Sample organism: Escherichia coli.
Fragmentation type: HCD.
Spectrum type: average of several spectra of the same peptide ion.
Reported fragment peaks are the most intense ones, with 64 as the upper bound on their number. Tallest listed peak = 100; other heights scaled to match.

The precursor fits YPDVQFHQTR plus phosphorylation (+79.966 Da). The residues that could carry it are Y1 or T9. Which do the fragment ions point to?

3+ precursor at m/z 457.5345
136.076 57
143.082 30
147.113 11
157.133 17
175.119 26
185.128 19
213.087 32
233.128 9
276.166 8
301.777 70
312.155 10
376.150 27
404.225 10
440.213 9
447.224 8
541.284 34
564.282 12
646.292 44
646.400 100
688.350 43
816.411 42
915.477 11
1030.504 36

With the modification at Y1, the peptide reads Y[+79.9663]PDVQFHQTR. The observation of y(5) at 688.350, y(6) at 816.411 and y(8) at 1030.504 is consistent with Y1 and inconsistent with T9.

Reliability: confident, 99%
Annotation:
136.076,immonium Y
175.119,y(1)
213.087,int PD
276.166,y(2)
312.155,int PDV
404.225,y(3)
440.213,int PDVQ
541.284,y(4)
564.282,y(9)^2
688.350,y(5)
816.411,y(6)
915.477,y(7)
1030.504,y(8)